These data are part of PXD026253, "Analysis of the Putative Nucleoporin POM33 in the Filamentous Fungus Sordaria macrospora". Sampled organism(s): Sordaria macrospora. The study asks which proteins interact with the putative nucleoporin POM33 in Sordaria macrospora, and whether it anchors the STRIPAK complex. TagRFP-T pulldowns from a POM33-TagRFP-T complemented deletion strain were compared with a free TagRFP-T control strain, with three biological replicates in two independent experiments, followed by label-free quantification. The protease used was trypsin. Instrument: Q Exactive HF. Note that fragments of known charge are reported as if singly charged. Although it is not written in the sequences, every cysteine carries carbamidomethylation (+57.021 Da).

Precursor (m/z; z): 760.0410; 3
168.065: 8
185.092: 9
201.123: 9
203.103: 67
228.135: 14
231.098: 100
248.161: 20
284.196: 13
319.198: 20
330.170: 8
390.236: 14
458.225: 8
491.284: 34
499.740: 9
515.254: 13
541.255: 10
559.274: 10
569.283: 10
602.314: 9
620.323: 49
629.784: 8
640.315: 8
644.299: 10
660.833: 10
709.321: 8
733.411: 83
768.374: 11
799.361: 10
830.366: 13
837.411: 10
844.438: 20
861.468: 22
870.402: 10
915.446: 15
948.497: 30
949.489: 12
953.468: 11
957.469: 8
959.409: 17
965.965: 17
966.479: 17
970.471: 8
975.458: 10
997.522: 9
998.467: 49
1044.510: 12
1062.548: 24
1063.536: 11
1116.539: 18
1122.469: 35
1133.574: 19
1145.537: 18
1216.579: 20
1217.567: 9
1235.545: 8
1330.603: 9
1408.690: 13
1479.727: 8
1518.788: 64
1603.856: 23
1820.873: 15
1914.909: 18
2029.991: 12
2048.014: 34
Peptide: TEVQFGHAGAFANSQLETAATK
Probability: 99%
Other possibilities: none found
Backbone bonds with an ion: 17 of 21
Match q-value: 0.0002
Observed mass: 2277.101 Da
Residues the ladder does not order: T1-E2, G6-H7, G9-A10, T21-K22
Ion assignments:
y2 248.161
y3 319.198
y4 390.236
y5 491.284
y6 620.323
y7 733.411
y8 861.468
y9 948.497
y10 1062.548
y11 1133.574
y14 1408.690
y15 1479.727
y17++ 837.411
y18 1820.873
y20 2048.014
b2 231.098
b3 330.170
b4 458.225
b7 799.361
b8 870.402
b10 998.467
b10++ 499.740
b11 1145.537
b12 1216.579
b13 1330.603
b14++ 709.321
y6-H2O 602.314
y8-NH3 844.438
y11-NH3 1116.539
y19-H2O++ 965.965
y19-NH3++ 966.479
y20-H2O 2029.991
b6-H2O 644.299
a2 203.103
a10 970.471
int. VQ 228.135